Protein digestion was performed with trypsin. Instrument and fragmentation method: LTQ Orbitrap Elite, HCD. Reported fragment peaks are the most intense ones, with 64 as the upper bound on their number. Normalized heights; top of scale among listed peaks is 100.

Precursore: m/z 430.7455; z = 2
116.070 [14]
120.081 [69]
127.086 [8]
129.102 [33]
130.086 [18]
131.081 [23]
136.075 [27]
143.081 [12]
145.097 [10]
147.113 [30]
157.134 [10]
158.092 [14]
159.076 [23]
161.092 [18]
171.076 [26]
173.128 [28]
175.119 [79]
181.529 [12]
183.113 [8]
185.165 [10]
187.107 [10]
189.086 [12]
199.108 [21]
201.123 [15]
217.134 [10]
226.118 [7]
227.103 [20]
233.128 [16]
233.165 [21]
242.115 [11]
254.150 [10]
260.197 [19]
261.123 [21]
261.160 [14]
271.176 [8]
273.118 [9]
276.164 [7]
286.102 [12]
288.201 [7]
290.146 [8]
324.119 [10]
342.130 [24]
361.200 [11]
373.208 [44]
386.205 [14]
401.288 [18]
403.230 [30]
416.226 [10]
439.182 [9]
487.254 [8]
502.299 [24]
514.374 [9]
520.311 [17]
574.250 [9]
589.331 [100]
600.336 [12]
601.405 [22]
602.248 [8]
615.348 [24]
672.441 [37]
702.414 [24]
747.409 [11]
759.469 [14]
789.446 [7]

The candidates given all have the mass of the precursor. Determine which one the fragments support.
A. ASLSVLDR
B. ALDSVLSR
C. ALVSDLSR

ASLSVLDR, option A.

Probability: 0.99
Peaks accounted for:
131.08	a2
158.09	y1-NH3
159.08	b2
175.12	y1
254.15	b3-H2O
273.12	y2-NH3
290.15	y2
386.21	y3-NH3
403.23	y3
502.30	y4
589.33	y5
702.41	y6
789.45	y7